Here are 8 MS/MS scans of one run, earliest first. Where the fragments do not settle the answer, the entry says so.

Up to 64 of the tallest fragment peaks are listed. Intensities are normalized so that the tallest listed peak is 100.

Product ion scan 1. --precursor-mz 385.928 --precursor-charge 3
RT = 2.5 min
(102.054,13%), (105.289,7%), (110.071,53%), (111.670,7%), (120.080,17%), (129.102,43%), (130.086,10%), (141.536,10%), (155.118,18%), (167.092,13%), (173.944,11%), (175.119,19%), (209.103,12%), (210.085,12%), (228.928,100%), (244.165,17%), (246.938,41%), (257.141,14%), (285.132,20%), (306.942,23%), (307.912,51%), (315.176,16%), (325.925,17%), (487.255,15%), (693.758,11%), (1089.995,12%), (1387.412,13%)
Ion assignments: none made
Interpretation: none found

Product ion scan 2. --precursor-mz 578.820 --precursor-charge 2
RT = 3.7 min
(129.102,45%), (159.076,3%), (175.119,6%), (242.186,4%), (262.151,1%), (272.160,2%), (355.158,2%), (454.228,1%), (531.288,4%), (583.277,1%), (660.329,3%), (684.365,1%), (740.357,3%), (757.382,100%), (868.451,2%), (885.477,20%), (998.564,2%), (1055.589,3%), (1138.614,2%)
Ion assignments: 175.119 y1 | 272.160 int(ALS) | 740.357 y7-NH3 | 757.382 y7 | 868.451 b9-NH3 | 885.477 b9
Interpretation: KALSLDEGAPR, probability 0.40

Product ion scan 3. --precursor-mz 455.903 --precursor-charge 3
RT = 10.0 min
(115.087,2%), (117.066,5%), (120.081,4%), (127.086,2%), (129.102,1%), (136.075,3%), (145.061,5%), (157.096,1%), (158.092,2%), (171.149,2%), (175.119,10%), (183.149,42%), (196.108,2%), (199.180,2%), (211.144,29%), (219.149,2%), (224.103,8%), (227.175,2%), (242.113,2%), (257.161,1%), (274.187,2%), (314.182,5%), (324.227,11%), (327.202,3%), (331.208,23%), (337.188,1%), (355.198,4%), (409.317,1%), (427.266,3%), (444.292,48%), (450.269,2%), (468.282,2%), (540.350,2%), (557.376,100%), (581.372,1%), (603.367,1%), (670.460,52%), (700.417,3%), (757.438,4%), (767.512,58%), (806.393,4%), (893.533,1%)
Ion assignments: 120.081 immonium F | 136.075 immonium Y | 158.092 y1-NH3 | 171.149 a2 | 175.119 y1 | 427.266 b4-H2O | 806.393 y6
Interpretation: VVFVDPSFHYR, probability 0.25; alternatively ERYSRNDGVLR selected as M+1, probability 0.05
The fragments do not clearly separate these candidates.

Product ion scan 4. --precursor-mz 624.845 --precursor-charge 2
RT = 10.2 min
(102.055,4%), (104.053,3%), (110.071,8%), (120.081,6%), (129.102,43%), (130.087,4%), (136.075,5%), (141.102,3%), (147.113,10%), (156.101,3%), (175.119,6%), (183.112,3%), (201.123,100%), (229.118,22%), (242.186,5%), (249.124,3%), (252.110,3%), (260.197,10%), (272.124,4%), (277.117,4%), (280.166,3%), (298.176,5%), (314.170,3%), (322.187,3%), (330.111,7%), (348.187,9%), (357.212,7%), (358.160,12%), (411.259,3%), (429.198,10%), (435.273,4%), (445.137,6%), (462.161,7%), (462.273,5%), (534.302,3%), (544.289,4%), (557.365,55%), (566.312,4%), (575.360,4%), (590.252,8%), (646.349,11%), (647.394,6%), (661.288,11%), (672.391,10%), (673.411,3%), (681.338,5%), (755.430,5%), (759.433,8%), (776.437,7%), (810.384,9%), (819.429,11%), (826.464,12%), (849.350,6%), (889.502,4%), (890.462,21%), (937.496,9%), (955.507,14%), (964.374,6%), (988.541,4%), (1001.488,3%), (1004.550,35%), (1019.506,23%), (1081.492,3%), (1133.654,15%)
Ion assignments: none made
Interpretation: unidentified
Seems to contain ions of: DIEAM(+15.99)DPSILK/2 at m/z 624.31, with 147.113 y1 | 229.118 b2 | 260.197 y2 | 358.160 b3 | 429.198 b4 | 557.365 y5 | 672.391 y6 | 819.429 y7 | 890.462 y8 | 1019.506 y9

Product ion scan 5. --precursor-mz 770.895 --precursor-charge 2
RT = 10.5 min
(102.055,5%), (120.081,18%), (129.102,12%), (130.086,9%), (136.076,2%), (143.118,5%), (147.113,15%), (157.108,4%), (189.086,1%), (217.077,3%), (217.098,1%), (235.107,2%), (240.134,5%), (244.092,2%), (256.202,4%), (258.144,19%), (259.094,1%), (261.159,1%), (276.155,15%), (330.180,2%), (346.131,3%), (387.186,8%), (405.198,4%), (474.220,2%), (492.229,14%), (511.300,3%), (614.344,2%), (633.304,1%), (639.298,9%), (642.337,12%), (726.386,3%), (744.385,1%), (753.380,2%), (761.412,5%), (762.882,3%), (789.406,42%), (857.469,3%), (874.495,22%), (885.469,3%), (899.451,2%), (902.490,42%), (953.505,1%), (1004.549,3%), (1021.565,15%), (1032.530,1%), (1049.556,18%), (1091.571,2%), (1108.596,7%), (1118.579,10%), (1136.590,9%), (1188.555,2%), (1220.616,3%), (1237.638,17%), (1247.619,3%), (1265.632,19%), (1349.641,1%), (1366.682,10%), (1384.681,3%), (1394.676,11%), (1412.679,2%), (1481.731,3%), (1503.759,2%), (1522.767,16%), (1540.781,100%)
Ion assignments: 102.055 immonium E | 120.081 immonium F | 129.102 y1-H2O | 130.086 y1-NH3 | 147.113 y1 | 217.098 int(FS-H2O) | 235.107 int(FS) | 258.144 y2-H2O | 259.094 int(EE) | 261.159 int(FI) | 276.155 y2 | 387.186 y3-H2O | 405.198 y3 | 474.220 y4-H2O | 492.229 y4 | 511.300 b5 | 614.344 a6 | 633.304 int(PVSAMF) | 639.298 y5 | 642.337 b6 | 761.412 a7 | 789.406 b7 | 874.495 a8 | 885.469 b8-NH3 | 899.451 y7 | 902.490 b8 | 1021.565 a9 | 1032.530 b9-NH3 | 1049.556 b9 | 1108.596 a10 | 1118.579 b10-H2O | 1136.590 b10 | 1188.555 y10 | 1237.638 a11 | 1247.619 b11-H2O | 1265.632 b11 | 1366.682 a12 | 1384.681 y12 | 1394.676 b12 | 1540.781 prec
Interpretation: RPVSAMFIFSEEK, probability 0.99
Formula: C70H109N17O20S; Matched intensity: 86%; Order taken from the database: P2-V3, S4-A5

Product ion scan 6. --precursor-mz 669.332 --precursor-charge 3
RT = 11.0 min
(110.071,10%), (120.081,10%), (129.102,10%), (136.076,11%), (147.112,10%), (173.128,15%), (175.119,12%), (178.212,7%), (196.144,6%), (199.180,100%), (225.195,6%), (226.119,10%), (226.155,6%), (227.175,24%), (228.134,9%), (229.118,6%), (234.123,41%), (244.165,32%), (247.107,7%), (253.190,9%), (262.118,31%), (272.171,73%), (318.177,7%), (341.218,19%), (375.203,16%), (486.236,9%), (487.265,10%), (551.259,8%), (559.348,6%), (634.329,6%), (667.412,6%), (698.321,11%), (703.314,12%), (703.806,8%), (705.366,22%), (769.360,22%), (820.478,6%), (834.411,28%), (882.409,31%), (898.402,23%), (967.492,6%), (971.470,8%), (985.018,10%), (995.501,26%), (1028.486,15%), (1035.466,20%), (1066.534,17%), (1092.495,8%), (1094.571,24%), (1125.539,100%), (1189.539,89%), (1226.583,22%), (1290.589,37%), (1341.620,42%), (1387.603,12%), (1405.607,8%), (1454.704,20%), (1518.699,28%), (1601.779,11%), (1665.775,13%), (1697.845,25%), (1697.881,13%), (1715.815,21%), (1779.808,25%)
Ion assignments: none made
Interpretation: not identified

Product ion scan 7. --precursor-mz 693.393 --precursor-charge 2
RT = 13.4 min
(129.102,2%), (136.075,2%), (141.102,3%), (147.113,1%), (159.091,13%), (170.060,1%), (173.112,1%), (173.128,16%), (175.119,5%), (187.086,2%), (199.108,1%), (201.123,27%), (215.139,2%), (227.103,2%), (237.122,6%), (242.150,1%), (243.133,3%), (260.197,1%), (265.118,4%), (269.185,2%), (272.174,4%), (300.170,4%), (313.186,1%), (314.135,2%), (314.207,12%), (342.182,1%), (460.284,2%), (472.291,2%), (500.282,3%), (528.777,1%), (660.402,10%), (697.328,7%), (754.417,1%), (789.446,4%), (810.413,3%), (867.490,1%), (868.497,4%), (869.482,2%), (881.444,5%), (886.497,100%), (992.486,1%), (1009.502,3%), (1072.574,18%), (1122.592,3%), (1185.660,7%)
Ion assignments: 159.091 immonium W | 173.128 a2 | 175.119 y1 | 199.108 int(PE-CO) | 201.123 b2 | 227.103 int(PE) | 272.174 int(LW-CO) | 300.170 int(LW) | 314.135 int(PES) | 314.207 b3 | 460.284 y4 | 472.291 a4 | 500.282 b4 | 660.402 y6 | 789.446 y7 | 886.497 y8 | 1072.574 y9 | 1185.660 y10
Interpretation: TVLWPESISVVR, probability 0.99
Formula: C64H104N16O18; Matched intensity: 78%; Order taken from the database: T1-V2, S7-I8, S9-V11

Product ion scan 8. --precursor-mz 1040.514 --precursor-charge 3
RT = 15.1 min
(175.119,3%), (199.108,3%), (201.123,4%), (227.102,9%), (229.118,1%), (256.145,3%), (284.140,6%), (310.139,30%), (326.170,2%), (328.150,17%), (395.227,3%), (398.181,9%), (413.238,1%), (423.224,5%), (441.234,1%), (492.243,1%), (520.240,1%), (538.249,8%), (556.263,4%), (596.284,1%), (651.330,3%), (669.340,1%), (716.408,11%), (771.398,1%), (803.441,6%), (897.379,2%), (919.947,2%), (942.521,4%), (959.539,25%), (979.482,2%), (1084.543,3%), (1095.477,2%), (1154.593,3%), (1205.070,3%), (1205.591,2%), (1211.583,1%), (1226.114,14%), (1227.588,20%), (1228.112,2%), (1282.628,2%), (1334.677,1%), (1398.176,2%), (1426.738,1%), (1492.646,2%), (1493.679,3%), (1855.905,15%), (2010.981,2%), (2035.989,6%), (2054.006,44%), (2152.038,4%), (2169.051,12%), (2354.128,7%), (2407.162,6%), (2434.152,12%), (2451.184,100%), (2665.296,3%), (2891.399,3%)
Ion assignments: none made
Interpretation: unidentified

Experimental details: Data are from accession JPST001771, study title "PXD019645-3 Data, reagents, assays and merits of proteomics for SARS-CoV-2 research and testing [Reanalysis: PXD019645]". Sample details: material: cells. Protease for the digest: trypsin. Instrument for these spectra: Orbitrap Fusion Lumos.